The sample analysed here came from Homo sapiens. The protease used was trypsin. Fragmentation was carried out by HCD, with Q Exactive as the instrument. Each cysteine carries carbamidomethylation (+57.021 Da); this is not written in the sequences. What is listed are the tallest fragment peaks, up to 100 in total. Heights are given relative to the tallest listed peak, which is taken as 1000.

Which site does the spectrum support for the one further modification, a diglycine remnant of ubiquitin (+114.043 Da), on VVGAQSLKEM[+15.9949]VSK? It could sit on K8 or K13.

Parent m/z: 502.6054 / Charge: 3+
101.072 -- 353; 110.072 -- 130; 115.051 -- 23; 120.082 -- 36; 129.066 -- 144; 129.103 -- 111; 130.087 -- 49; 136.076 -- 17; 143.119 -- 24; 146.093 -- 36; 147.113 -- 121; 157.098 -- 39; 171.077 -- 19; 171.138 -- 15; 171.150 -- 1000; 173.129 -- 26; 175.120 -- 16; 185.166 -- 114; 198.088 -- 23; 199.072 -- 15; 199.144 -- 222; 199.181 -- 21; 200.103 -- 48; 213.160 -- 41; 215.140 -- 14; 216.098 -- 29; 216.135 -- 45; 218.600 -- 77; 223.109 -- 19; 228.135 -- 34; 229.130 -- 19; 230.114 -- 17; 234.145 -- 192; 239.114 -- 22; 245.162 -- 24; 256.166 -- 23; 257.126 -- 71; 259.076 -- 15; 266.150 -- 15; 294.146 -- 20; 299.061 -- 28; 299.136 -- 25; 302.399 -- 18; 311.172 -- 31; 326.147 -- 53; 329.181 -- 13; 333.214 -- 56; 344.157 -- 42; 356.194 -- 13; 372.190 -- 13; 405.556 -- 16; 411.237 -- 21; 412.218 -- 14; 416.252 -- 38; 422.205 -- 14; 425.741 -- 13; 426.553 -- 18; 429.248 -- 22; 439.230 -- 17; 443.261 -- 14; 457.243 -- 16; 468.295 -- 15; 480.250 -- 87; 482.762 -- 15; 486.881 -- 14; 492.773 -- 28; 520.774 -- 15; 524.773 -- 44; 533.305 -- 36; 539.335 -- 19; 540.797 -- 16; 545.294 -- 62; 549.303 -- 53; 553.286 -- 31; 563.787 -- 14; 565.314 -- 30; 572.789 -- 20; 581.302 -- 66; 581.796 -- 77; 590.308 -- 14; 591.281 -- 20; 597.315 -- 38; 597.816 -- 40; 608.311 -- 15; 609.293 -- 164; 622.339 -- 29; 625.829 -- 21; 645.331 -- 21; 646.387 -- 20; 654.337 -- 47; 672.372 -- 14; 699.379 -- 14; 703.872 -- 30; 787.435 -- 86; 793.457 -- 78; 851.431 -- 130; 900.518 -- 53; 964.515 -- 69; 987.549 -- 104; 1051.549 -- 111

Modification at K8 explains y(1) at 147.113, y(2) at 234.145 and y(5) at 609.293; modification at K13 does not. K8 bears the modification, and the peptide is VVGAQSLK[+114.0429]EM[+15.9949]VSK.

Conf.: 99%
Assigned peaks:
mz,ion
101.072,imm(Q)
129.066,internal GA
129.103,y(1)-18
130.087,y(1)-17
147.113,y(1)
157.098,internal VG
171.150,a(2)
198.088,internal QS-18
199.144,b(2)
200.103,internal AQ
216.098,internal QS
216.135,y(2)-18
228.135,internal VGA
234.145,y(2)
256.166,b(3)
257.126,internal GAQ
311.172,internal QSL-18
329.181,internal QSL
333.214,y(3)
344.157,internal GAQS
356.194,internal VGAQ
372.190,internal K[+114.0429]E
416.252,y(4)-64
443.261,internal SLK[+114.0429]
480.250,y(4)
482.762,y(7)^2
545.294,y(5)-64
581.302,y(9)-18^2
581.796,y(9)-17^2
590.308,y(9)^2
591.281,y(5)-18
609.293,y(5)
622.339,y(11)-64^2
625.829,y(10)^2
645.331,y(11)-18^2
654.337,y(11)^2
703.872,y(12)^2
787.435,y(6)-64
851.431,y(6)
900.518,y(7)-64
964.515,y(7)
987.549,y(8)-64
1051.549,y(8)